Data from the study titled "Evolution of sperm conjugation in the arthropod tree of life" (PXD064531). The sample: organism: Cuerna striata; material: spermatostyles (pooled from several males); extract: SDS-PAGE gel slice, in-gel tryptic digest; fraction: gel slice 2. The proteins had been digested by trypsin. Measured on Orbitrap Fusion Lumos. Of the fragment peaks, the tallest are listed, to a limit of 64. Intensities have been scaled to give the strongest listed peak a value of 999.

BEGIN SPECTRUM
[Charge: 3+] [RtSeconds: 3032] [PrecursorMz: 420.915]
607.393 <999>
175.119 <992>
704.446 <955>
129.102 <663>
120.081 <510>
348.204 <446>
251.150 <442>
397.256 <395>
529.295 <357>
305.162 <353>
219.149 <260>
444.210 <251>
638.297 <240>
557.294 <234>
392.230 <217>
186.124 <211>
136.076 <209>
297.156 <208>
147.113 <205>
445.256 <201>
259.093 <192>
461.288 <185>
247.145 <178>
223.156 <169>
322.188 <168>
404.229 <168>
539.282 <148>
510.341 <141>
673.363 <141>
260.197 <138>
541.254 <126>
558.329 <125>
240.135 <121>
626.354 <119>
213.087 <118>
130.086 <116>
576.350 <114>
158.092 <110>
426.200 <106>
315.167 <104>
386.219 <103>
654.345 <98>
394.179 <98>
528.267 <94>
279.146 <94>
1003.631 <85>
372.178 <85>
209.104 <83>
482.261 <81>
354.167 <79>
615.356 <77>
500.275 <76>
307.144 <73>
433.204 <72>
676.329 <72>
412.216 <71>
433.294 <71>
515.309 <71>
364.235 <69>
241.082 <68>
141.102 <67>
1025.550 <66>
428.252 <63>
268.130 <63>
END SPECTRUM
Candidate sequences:
- GKEELPPLHLK [very high]
PTMs: none
Formula: C58H97N15O16
Calculated mass: 1259.7238 Da
Matched intensity: 51%
Bonds covered: 9 of 10
Residues the ladder does not order: G1-K2
Fragment matches: 129.10 = y1-H2O | 130.09 = y1-NH3 | 147.11 = y1 | 186.12 = b2 | 260.20 = y2 | 297.16 = b3-H2O | 315.17 = b3 | 348.20 = internal PLH | 354.17 = internal EEL-H2O | 364.24 = internal LHL | 372.18 = internal EEL | 397.26 = y3 | 426.20 = b4-H2O | 444.21 = b4 | 445.26 = internal PPLH | 461.29 = internal PLHL | 500.28 = internal KEEL | 510.34 = y4 | 529.30 = a5 | 539.28 = b5-H2O | 557.29 = b5 | 607.39 = y5 | 626.35 = a6 | 654.35 = b6 | 704.45 = y6